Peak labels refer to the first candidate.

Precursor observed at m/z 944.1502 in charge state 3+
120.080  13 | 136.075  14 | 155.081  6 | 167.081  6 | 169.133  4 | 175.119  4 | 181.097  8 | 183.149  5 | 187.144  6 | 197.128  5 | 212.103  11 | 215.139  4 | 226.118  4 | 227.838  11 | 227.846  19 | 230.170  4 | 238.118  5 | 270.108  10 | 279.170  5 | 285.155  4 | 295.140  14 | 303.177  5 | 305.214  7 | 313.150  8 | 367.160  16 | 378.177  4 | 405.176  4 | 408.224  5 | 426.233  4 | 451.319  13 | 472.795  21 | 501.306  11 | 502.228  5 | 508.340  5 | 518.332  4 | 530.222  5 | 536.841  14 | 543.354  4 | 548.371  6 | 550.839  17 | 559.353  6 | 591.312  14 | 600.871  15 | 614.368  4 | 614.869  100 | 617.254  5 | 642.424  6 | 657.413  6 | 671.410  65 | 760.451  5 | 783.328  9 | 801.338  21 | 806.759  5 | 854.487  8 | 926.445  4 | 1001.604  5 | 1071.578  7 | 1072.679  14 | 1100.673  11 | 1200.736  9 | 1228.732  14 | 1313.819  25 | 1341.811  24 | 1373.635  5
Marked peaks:
- 614.869: b9^2
- 671.410: b10^2
- 1313.819: a10
- 1341.811: b10
- 472.795: b6^2
- 550.839: b8^2
- 367.160: internal PPGD
- 136.075: Imm-Y
- 1072.679: a8
- 1228.732: b9
- 591.312: y6
- 120.080: Imm-F
- 501.306: b7^2
- 1100.673: b8
- 212.103: internal PGG
- 270.108: internal PGD
- 1200.736: a9
- 854.487: b14^2
- 313.150: internal TPGG
- 1071.578: b18-H3PO4^2
- 305.214: cleaved tag
- 155.081: internal PG
- 187.144: internal TL-CO
- 642.424: b3-NH3
- 279.170: y2
- 530.222: internal PPGDY
- 197.128: internal TL-H2O
- 1001.604: b7
- 285.155: internal GVQ
- 426.233: internal PGGTL
- 543.354: b2-NH3
- 215.139: internal TL
Top candidate: [+304.2071]-RVVLGDGVQLPPGDYS[+79.9663]TTPGGTLF (confidence 40%) / [+304.2071]-RVVLGDGVQLPPGDYSTT[+79.9663]PGGTLF (confidence 35%) / [+304.2071]-RVVLGDGVQLPPGDYST[+79.9663]TPGGTLF (confidence 15%)
The site of the modification is ambiguous.
Organism: Homo sapiens; Precursor neutral mass: 2829.429 Da

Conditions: Organism of origin: Homo sapiens. Conditions of this sample: method: TMTpro 18-plex, Orbitrap HCD MS2. Peptides were produced with trypsin as the protease. Dissociation method: HCD.